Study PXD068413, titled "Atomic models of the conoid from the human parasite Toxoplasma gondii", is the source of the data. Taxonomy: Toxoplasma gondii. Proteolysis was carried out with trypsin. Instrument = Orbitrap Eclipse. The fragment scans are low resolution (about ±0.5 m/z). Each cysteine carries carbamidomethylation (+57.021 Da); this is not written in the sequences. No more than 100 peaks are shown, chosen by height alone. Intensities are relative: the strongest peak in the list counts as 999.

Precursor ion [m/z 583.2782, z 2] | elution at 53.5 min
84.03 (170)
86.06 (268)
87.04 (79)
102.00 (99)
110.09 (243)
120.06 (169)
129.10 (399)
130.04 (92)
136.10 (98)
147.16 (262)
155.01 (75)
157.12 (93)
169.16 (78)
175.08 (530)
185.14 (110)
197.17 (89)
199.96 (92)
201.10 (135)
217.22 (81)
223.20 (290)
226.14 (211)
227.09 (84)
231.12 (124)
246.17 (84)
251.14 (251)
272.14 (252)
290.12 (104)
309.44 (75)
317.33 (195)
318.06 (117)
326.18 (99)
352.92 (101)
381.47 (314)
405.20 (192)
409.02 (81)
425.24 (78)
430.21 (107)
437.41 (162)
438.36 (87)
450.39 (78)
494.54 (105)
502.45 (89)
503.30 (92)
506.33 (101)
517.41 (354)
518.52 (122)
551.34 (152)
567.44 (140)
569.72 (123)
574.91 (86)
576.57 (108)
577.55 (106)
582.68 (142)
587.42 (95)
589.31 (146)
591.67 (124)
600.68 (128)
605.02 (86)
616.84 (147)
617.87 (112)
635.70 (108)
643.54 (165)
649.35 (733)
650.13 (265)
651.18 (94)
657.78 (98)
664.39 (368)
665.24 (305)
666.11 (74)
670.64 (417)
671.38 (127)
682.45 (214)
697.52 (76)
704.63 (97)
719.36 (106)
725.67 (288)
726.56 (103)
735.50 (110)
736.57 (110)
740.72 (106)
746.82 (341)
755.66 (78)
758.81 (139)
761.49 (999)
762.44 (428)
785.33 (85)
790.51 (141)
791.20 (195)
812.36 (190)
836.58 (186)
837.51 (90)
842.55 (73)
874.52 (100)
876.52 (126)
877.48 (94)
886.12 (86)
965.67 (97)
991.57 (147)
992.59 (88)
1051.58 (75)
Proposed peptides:
1. SSDDPFSLAAR (0.99)
Formula: C49H76N14O19
Monoisotopic mass: 1164.5411 Da
Residues the ladder does not order: S7-L8, A10-R11
Peak assignments: 86.06: imm L/I, 120.06: imm F, 147.16: a2, 157.12: b2-H2O or y1-H2O, 175.08: b2 or y1, 246.17: y2, 272.14: b3-H2O, 290.12: b3, 317.33: y3, 381.47: y7++, 405.20: b4, 517.41: y5, 518.52: y5 isotope, 649.35: b6, 664.39: y6, 761.49: y7, 762.44: y7 isotope, 876.52: y8, 991.57: y9, 992.59: y9 isotope